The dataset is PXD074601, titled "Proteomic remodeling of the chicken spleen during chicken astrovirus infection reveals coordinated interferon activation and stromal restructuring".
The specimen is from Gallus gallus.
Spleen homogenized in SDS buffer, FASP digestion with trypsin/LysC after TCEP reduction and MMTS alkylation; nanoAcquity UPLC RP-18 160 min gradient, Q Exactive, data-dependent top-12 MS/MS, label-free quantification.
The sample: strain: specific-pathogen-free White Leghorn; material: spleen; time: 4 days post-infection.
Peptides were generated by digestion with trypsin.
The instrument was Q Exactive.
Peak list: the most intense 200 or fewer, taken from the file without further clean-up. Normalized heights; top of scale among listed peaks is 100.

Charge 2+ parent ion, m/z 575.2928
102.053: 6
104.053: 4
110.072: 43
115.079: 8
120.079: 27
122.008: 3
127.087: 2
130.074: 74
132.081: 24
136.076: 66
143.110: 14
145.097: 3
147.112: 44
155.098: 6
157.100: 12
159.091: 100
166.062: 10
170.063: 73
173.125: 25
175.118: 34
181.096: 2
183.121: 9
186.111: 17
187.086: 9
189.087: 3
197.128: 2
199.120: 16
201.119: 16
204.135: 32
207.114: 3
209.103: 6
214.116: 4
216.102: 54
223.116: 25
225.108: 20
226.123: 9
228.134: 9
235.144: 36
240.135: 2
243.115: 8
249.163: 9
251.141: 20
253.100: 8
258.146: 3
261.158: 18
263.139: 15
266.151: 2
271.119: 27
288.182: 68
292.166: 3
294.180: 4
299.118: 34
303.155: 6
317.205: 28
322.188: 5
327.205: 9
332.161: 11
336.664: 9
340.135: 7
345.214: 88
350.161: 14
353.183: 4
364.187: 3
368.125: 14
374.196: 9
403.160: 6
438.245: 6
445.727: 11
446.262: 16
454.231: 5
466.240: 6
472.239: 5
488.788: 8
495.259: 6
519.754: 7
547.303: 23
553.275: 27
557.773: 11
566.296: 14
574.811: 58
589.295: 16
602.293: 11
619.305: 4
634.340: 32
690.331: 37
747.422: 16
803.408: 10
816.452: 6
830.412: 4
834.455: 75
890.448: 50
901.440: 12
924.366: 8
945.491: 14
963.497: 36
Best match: WESLSTTPTK
Match probability: 99%
Chemical formula: C51H80N12O18
Calculated monoisotopic mass: 1148.5714 Da
Precursor mass error: -0.3 ppm
Matched intensity: 25%
Bond coverage: 8 of 9
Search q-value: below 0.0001
Neutral mass: 1148.571 Da
Residues whose order the peaks leave open: P8-T9
Marked peaks: y1 147.112; y3 345.214; y4 446.262; y5 547.303; y6 634.340; y7 747.422; y8 834.455; y9 963.497; b3 403.160; y3-H2O 327.205; y8-H2O 816.452; y9-H2O 945.491; immonium W 159.091